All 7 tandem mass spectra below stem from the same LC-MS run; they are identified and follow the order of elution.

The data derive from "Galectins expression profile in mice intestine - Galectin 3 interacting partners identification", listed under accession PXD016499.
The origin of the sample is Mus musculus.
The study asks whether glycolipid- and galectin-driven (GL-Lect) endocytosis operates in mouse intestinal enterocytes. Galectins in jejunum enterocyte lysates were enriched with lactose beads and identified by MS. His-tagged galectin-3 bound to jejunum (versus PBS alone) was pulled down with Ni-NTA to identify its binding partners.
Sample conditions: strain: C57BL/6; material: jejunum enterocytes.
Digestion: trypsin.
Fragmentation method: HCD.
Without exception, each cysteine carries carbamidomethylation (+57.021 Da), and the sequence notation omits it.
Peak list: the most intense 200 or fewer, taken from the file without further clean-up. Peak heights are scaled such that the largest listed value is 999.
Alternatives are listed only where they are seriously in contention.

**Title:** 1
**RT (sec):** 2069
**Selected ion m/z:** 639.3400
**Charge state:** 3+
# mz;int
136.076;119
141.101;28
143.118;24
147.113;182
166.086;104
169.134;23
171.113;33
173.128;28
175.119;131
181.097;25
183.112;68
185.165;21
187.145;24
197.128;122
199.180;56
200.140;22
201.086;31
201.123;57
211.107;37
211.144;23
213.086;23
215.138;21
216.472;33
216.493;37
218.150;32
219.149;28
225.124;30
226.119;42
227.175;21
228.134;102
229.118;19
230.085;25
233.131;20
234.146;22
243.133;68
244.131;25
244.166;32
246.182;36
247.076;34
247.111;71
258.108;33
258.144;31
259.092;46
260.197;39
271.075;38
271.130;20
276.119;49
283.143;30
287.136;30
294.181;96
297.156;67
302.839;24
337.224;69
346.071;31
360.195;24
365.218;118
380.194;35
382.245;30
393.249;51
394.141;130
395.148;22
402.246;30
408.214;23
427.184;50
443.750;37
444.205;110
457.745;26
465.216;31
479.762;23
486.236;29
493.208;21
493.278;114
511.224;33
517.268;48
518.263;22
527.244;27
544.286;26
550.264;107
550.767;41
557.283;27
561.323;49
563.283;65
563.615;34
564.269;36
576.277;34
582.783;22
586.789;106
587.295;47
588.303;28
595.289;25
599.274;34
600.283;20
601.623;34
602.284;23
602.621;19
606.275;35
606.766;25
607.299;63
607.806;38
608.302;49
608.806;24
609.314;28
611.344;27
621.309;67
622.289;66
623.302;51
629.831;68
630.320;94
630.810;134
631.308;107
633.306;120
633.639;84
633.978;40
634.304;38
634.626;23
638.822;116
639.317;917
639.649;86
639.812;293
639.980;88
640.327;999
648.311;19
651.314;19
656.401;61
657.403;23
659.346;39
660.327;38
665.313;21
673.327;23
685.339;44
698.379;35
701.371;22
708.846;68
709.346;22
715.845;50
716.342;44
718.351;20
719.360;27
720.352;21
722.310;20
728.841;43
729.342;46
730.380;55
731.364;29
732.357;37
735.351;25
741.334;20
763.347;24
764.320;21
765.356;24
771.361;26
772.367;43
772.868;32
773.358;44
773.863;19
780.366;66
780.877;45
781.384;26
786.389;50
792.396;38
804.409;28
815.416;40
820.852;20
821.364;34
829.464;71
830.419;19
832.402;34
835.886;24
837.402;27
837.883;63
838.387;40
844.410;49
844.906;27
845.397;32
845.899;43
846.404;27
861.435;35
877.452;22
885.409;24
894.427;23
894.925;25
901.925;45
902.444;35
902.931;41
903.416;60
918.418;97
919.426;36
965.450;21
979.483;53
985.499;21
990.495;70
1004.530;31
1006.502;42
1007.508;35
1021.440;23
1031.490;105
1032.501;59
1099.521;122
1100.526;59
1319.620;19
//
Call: ILEAHHNVAQM(ox)PLVEAK
Estimated confidence: probable
Chemical formula: C84H138N24O25S; Mass error: -0.2 ppm
Fragment ions: y1+ = 147.113; a2+ = 199.180; y2-H2O+ = 200.140; y2-NH3+ = 201.123; y2+ = 218.150; b2+ = 227.175; b7++ = 408.214; b8++ = 457.745; b11++ = 630.810; b11++ 13C = 631.308; y6+ = 656.401; y6+ 13C = 657.403; b6+ = 701.371; b7+ = 815.416; y9-NH3+ = 985.499

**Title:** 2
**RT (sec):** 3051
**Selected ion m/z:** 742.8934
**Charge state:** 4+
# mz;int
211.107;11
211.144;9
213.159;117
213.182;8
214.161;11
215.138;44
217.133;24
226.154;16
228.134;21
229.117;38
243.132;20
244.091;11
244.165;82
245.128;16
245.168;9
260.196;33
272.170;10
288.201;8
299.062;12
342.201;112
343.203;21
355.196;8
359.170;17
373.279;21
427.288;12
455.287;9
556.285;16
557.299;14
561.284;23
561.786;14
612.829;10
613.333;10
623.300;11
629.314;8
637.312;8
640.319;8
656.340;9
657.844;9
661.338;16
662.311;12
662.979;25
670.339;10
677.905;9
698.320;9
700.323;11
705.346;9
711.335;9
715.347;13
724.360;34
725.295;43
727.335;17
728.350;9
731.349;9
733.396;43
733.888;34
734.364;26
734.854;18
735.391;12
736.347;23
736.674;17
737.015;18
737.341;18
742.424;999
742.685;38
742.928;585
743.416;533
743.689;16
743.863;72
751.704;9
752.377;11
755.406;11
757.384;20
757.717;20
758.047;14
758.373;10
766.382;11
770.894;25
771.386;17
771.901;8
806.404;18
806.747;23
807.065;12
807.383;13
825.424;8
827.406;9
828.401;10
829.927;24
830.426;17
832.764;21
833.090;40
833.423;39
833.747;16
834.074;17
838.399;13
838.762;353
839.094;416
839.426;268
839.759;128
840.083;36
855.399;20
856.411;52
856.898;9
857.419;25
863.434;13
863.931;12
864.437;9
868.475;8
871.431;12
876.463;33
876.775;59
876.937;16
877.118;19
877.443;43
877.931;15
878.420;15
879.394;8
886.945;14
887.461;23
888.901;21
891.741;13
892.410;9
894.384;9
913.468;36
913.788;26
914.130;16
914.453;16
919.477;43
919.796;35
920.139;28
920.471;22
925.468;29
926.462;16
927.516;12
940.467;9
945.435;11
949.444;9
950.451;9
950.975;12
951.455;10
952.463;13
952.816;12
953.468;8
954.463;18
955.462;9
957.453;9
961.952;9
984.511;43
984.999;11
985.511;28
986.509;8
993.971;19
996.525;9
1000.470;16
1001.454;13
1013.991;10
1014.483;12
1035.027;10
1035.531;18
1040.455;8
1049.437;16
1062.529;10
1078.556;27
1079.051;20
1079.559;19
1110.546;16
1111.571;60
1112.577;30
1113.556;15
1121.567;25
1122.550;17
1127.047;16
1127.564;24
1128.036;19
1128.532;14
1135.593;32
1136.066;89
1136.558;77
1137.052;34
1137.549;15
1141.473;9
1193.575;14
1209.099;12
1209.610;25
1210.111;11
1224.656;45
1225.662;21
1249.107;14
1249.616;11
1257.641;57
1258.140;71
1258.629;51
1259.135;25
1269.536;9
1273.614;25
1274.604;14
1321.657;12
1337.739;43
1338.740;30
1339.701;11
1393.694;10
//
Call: IVEIPFNSTNKYQLSIHKNPNASEPK
Estimated confidence: probable
Chemical formula: C133H210N36O41; Mass error: -0.3 ppm
Fragment ions: b2+ = 213.159; b2+ 13C = 214.161; y2-H2O+ = 226.154; y2+ = 244.165; y2+ 13C = 245.168; b3+ = 342.201; b3+ 13C = 343.203; y3-H2O+ = 355.196; internal-PFN = 359.170; a4+ = 427.288; b4+ = 455.287; y10++ = 561.284; y10++ 13C = 561.786; y12++ = 661.338; y7-H2O+ = 724.360; y20+++ = 757.384; y20+++ 13C = 757.717; y20+++ 13C2 = 758.047; y21+++ = 806.404; y8-H2O+ = 838.399; y22+++ = 838.762; y22+++ 13C = 839.094; y22+++ 13C2 = 839.426; y22+++ 13C3 = 839.759; y8+ = 856.411; y8+ 13C = 857.419; y15++ = 863.434; y15++ 13C = 863.931; y15++ 13C2 = 864.437; y23+++ = 876.463; y24+++ = 919.477; y9+ = 984.511; y9+ 13C = 985.511; y9+ 13C2 = 986.509; y18++ = 1035.027; y18++ 13C = 1035.531; y19++ = 1078.556; y19++ 13C = 1079.051; y19++ 13C2 = 1079.559; y10+ = 1121.567; y20-NH3++ = 1127.047; y20++ = 1135.593; y21++ = 1209.099; y21++ 13C = 1209.610; y21++ 13C2 = 1210.111; y22-NH3++ = 1249.107; y22-NH3++ 13C = 1249.616; y22++ = 1257.641; y22++ 13C = 1258.140; y12+ = 1321.657
Apparently also in the isolation window: EVATRPLTQDLLK, 2+, precursor 742.43. Ions: b2+ = 229.117; y2+ = 260.196; y3+ = 373.279; b5+ = 557.299; b10+ = 1111.571; b11+ = 1224.656; b12+ = 1337.739

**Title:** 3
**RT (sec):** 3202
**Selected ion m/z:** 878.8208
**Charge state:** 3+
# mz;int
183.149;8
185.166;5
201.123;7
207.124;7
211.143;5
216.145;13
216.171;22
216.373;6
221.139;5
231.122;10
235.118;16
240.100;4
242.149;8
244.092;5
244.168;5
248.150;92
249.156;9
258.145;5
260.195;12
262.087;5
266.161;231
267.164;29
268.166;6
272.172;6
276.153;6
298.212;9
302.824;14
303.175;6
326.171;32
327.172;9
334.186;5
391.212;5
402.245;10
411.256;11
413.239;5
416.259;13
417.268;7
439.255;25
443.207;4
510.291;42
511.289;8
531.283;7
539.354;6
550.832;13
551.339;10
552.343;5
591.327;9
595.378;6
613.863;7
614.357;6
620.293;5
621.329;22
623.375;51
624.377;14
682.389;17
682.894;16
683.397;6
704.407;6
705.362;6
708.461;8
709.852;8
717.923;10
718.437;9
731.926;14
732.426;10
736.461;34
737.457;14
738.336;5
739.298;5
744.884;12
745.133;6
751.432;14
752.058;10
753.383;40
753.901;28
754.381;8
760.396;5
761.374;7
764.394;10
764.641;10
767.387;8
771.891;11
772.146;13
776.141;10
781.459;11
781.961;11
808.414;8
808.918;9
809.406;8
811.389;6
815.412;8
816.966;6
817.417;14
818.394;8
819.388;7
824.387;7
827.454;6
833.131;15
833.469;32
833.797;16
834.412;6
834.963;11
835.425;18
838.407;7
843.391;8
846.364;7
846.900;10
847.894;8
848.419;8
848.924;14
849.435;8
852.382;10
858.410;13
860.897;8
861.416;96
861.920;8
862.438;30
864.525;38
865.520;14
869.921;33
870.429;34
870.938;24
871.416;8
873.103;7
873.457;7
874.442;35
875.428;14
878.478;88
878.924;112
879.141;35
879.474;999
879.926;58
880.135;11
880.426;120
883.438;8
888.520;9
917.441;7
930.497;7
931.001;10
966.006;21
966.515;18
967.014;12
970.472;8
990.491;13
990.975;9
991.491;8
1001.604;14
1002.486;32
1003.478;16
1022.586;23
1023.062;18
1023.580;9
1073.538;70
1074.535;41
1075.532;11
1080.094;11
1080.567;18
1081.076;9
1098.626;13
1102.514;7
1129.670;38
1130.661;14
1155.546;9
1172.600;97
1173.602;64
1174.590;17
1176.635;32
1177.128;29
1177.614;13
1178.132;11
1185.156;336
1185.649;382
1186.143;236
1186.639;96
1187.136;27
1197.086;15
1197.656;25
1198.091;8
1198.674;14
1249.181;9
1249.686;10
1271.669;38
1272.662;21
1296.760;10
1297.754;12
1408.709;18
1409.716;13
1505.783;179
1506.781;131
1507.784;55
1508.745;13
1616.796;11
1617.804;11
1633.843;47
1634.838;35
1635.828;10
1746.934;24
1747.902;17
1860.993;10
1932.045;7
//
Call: HKPLDIALLQPHVVAQNTQEVQR
Estimated confidence: secure
Chemical formula: C116H192N36O34; Mass error: +0.2 ppm
Fragment ions: internal-PL-CO = 183.149; internal-PH-CO = 207.124; internal-PL = 211.143; internal-PH = 235.118; internal-LQ = 242.149; b2-H2O+ = 248.150; b2-H2O+ 13C = 249.156; b2+ = 266.161; b2+ 13C = 267.164; b2+ 13C2 = 268.166; internal-IAL = 298.212; y2+ = 303.175; internal-PLD = 326.171; internal-PLD 13C = 327.172; internal-PHV = 334.186; y3+ = 402.245; internal-LDIA = 413.239; internal-PLDI = 439.255; internal-PLDIA = 510.291; y4+ = 531.283; b5+ = 591.327; b11++ = 613.863; internal-PLDIAL = 623.375; internal-PLDIAL 13C = 624.377; b12++ = 682.389; b12++ 13C = 682.894; b12++ 13C2 = 683.397; b6+ = 704.407; b13++ = 731.926; b13++ 13C = 732.426; y13-NH3++ = 744.884; y13++ = 753.383; y6+ = 760.396; b14++ = 781.459; b14++ 13C = 781.961; y14-H2O++ = 808.414; y14-NH3++ = 808.918; b15++ = 816.966; y14++ = 817.417; y22+++ = 833.131; y22+++ 13C = 833.469; y22+++ 13C2 = 833.797; y7+ = 874.442; b8+ = 888.520; y16++ = 930.497; y16++ 13C = 931.001; y17++ = 966.006; y17++ 13C = 966.515; y17++ 13C2 = 967.014; b9+ = 1001.604; y8+ = 1002.486; y18++ = 1022.586; y9+ = 1073.538; y9+ 13C = 1074.535; y9+ 13C2 = 1075.532; y19++ = 1080.094; b10+ = 1129.670; y10+ = 1172.600; y10+ 13C = 1173.602; y21-NH3++ = 1176.635; y21-NH3++ 13C = 1177.128; y21++ = 1185.156; y21++ 13C = 1185.649; y21++ 13C2 = 1186.143; y21++ 13C3 = 1186.639; y22++ = 1249.181; y22++ 13C = 1249.686; y11+ = 1271.669; y11+ 13C = 1272.662; y12+ = 1408.709; y12+ 13C = 1409.716; y13+ = 1505.783; y13+ 13C = 1506.781; y13+ 13C2 = 1507.784; y14-NH3+ = 1616.796; y14-NH3+ 13C = 1617.804; y14+ = 1633.843; y14+ 13C = 1634.838; y14+ 13C2 = 1635.828; y15+ = 1746.934

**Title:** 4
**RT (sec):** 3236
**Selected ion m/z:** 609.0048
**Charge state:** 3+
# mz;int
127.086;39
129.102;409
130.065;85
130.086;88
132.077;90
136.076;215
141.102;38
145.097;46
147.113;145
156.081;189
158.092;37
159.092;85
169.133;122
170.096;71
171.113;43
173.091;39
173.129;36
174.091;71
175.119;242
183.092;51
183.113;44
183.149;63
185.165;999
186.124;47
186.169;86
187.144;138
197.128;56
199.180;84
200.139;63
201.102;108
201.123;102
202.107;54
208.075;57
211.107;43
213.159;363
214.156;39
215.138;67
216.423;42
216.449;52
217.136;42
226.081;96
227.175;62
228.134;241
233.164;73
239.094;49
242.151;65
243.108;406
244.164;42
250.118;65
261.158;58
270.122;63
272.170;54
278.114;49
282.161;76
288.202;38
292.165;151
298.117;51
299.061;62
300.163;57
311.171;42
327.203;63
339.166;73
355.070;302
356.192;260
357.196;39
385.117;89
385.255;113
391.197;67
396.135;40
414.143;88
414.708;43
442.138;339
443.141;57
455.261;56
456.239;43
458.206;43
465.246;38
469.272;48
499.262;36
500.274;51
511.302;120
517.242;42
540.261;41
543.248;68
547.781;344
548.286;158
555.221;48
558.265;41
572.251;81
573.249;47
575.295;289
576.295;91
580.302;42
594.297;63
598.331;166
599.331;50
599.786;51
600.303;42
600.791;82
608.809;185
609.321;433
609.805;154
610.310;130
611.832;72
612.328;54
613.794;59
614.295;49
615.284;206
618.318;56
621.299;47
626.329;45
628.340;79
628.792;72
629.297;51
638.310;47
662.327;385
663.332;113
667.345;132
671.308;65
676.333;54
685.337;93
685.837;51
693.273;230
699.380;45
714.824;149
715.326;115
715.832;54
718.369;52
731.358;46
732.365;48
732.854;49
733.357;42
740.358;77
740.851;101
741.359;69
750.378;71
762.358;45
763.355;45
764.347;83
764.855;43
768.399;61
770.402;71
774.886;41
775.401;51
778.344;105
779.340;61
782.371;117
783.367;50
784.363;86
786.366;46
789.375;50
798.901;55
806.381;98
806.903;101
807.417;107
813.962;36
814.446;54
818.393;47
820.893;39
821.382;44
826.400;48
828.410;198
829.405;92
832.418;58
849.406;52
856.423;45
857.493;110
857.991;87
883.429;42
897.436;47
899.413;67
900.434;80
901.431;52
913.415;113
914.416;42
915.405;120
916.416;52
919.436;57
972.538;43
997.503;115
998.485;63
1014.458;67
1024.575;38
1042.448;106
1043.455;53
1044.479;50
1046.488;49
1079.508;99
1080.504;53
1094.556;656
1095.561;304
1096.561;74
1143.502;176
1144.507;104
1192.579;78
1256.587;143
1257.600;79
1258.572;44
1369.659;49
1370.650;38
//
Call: LVLNYKPPSNAQDLPR
Estimated confidence: secure
Chemical formula: C82H133N23O24; Mass error: +1.7 ppm
Fragment ions: Imm-Y = 136.076; y1-NH3+ = 158.092; y1+ = 175.119; a2+ = 185.165; a2+ 13C = 186.169; b2+ = 213.159; y2+ = 272.170; y3+ = 385.255; internal-LNY = 391.197; y10++ = 547.781; y10++ 13C = 548.286; y11++ = 611.832; y11++ 13C = 612.328; y5+ = 628.340; y6+ = 699.380; y13++ = 750.378; y8-NH3+ = 883.429; y9+ = 997.503; y10+ = 1094.556; y10+ 13C = 1095.561; y10+ 13C2 = 1096.561
Apparently also in the isolation window: VINQILTEMDGM(ox)STKK, 3+, precursor 608.65. Ions: y1+ = 147.113; b3+ = 327.203; b4+ = 455.261; y6+ = 667.345; y7+ = 782.371; y8+ = 913.415; y9+ = 1042.448; y10+ = 1143.502; y11+ = 1256.587; y12+ = 1369.659

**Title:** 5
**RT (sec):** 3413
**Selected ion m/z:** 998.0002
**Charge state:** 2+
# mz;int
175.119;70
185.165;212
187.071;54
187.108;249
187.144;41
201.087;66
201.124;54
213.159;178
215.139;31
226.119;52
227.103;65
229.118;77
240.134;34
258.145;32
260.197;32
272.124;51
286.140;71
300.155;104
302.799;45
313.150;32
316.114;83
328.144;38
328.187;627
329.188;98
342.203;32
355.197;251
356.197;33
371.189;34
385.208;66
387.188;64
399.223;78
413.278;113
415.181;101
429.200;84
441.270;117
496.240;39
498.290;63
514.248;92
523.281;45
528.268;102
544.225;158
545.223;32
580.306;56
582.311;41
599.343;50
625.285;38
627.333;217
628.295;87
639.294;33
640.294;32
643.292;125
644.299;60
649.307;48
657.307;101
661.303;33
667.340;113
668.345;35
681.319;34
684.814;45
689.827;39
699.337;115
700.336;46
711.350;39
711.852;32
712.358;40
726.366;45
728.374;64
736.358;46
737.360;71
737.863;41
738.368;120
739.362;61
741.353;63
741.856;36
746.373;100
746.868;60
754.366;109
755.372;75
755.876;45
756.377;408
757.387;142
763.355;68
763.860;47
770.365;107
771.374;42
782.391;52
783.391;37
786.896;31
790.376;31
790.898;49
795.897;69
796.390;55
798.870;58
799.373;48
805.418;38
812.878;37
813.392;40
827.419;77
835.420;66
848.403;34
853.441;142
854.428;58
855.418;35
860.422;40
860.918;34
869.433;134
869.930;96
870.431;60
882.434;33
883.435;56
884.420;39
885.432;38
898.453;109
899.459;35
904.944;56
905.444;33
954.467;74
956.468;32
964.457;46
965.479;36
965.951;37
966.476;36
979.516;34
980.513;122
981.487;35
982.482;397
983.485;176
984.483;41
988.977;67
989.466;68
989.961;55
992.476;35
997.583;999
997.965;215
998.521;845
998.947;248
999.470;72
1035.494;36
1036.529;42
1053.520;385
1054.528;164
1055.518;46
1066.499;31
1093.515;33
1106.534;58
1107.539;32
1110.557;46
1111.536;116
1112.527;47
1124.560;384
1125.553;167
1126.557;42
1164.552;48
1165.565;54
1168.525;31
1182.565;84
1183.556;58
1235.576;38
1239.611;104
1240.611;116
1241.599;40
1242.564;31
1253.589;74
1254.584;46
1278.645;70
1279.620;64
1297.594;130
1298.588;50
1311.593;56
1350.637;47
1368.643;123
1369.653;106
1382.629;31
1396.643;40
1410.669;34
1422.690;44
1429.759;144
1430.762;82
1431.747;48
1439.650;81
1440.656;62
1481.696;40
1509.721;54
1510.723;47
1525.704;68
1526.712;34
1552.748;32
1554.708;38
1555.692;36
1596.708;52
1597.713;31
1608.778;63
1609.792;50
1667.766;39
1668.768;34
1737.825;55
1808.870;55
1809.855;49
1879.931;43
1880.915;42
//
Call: IVDLGEEPEKPAGSSVEAAP
Estimated confidence: secure
Chemical formula: C86H139N21O33; Mass error: +0.7 ppm
Fragment ions: a2+ = 185.165; internal-GE = 187.071; y2+ = 187.108; internal-EA = 201.087; internal-DL-CO = 201.124; b2+ = 213.159; internal-PAG = 226.119; internal-EP = 227.103; internal-DL = 229.118; y3-H2O+ = 240.134; y3+ = 258.145; internal-EAA = 272.124; internal-DLG = 286.140; internal-LGE = 300.155; internal-PAGS = 313.150; internal-GEE = 316.114; b3+ = 328.187; b3+ 13C = 329.188; internal-PEK = 355.197; internal-PEK 13C = 356.197; internal-VEAA = 371.189; internal-VDLG = 385.208; y4+ = 387.188; internal-DLGE = 415.181; internal-LGEE = 429.200; b4+ = 441.270; b5+ = 498.290; internal-PEKPAG = 580.306; a6+ = 599.343; b6+ = 627.333; y8-H2O+ = 699.337; y8-H2O+ 13C = 700.336; b7-H2O+ = 738.368; b15-H2O++ = 746.373; b15-H2O++ 13C = 746.868; b7+ = 756.377; y9-H2O+ = 770.365; y9-H2O+ 13C = 771.374; b16-H2O++ = 795.897; b8-H2O+ = 835.420; b8+ = 853.441; b17-H2O++ = 860.422; b17-H2O++ 13C = 860.918; b17++ = 869.433; b17++ 13C = 869.930; b17++ 13C2 = 870.431; b18++ = 904.944; b18++ 13C = 905.444; b9-H2O+ = 964.457; b9+ = 982.482; b9+ 13C = 983.485; b9+ 13C2 = 984.483; prec-H2O++ = 988.977; prec-NH3++ = 989.466; prec-NH3++ 13C = 989.961; b10+ = 1110.557; y12-H2O+ = 1124.560; y12-H2O+ 13C = 1125.553; y12-H2O+ 13C2 = 1126.557; y13+ = 1239.611; y13+ 13C = 1240.611; b12+ = 1278.645; y14-H2O+ = 1350.637; y14+ = 1368.643; y14+ 13C = 1369.653; b14+ = 1422.690; b15+ = 1509.721; b15+ 13C = 1510.723; y16+ = 1554.708; b16+ = 1608.778; b16+ 13C = 1609.792; b17+ = 1737.825; b18+ = 1808.870; b19+ = 1879.931

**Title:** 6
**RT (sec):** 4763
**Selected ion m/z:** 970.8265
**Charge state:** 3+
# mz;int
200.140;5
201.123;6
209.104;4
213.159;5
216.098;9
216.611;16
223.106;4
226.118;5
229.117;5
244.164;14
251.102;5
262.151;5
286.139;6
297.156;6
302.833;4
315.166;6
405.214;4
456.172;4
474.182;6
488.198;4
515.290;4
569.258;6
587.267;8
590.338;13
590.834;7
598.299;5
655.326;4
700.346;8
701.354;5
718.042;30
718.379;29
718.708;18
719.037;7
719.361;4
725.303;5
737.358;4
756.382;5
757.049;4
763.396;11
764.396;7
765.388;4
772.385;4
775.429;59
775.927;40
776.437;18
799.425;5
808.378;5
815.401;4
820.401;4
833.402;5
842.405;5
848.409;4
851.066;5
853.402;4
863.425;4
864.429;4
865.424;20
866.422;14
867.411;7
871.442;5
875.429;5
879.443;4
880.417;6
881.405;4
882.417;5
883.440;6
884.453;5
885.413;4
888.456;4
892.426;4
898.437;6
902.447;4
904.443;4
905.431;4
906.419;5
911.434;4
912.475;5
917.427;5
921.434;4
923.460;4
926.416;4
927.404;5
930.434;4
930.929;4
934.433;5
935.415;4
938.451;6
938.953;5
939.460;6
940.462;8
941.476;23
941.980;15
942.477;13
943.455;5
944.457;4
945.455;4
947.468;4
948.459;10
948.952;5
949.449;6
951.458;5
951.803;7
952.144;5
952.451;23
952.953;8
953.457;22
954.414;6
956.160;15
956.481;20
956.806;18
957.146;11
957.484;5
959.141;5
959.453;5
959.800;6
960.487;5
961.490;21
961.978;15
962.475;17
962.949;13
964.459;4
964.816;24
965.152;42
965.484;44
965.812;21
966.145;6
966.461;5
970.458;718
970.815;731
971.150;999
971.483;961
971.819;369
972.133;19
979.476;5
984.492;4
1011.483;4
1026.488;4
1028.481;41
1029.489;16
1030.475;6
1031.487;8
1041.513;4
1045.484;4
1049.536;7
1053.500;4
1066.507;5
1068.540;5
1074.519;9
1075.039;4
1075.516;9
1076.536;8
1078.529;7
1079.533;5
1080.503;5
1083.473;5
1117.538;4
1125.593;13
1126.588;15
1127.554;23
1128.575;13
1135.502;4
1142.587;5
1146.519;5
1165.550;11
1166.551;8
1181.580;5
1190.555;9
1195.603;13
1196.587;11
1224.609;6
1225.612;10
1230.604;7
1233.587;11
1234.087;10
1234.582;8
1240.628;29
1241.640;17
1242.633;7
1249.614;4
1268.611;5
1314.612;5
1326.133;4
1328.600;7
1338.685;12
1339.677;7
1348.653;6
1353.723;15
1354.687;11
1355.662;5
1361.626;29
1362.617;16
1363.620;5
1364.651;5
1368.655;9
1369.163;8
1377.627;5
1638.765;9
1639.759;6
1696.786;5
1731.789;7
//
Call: VTNLSEDTRETDLQELFRPFGSISR
Estimated confidence: probable
Chemical formula: C125H200N36O44; Mass error: +2.0 ppm
Fragment ions: b2+ = 201.123; y2+ = 262.151; b3-H2O+ = 297.156; b3+ = 315.166; internal-FGSI = 405.214; b5+ = 515.290; y10++ = 590.338; y10++ 13C = 590.834; y7+ = 763.396; y7+ 13C = 764.396; y13++ = 775.429; y13++ 13C = 775.927; b8-H2O+ = 842.405; prec-H2O+++ = 964.816; prec-H2O+++ 13C = 965.152; prec-H2O+++ 13C2 = 965.484; prec-H2O+++ 13C3 = 965.812; prec+++ = 970.815; prec+++ 13C = 971.150; prec+++ 13C2 = 971.483; prec+++ 13C3 = 971.819; y9-NH3+ = 1049.536; b18++ = 1074.519; y18++ = 1076.536; b10-H2O+ = 1127.554; b20++ = 1196.587; y21-NH3++ = 1233.587; y21-NH3++ 13C = 1234.087; y21-NH3++ 13C2 = 1234.582; b22++ = 1268.611; y23++ = 1355.662; b12+ = 1361.626; b24++ = 1368.655; b24++ 13C = 1369.163; b15+ = 1731.789

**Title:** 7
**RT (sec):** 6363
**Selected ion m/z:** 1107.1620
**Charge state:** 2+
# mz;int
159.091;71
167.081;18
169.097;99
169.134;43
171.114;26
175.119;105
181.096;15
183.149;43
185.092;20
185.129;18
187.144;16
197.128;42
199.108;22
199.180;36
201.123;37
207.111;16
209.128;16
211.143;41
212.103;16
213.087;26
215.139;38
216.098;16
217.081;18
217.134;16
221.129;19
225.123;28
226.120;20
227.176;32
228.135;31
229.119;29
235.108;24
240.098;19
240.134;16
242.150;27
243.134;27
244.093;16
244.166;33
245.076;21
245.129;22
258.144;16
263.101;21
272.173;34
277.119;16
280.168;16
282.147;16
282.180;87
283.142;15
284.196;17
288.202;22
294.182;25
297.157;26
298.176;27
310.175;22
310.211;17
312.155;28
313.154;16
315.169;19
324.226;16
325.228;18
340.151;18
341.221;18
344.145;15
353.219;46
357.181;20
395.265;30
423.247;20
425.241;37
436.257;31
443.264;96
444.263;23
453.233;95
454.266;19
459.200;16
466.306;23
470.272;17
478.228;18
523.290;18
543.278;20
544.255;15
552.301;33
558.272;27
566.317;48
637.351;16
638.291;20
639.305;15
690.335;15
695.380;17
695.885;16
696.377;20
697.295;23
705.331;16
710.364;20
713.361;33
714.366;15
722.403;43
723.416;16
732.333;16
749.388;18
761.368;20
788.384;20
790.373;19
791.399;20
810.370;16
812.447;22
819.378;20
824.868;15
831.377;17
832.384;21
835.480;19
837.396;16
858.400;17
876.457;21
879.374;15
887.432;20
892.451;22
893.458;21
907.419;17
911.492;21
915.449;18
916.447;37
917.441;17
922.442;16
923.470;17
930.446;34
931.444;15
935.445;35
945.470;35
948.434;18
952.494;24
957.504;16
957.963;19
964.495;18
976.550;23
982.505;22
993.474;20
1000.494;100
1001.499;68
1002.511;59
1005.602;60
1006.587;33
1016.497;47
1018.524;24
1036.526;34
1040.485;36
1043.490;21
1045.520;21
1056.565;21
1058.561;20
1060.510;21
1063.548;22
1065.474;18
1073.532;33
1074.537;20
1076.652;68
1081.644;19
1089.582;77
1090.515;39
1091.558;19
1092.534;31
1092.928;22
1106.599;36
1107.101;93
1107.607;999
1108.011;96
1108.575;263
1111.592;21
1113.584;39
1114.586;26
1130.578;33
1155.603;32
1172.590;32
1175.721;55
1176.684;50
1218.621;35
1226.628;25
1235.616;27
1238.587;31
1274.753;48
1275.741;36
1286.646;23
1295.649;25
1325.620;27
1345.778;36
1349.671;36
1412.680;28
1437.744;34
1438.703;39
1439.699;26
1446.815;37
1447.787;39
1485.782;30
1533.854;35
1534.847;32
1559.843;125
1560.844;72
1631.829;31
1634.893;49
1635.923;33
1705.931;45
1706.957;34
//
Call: IIPAIATSTAVVAGLLGLELYK
Estimated confidence: probable
Chemical formula: C104H177N23O29; Mass error: +0.5 ppm
Fragment ions: a2+ = 199.180; b2+ = 227.176; y2+ = 310.175; b3+ = 324.226; b4+ = 395.265; y4+ = 552.301; y6+ = 722.403; y7+ = 835.480; y9+ = 1005.602; y10+ = 1076.652; y11+ = 1175.721; y12+ = 1274.753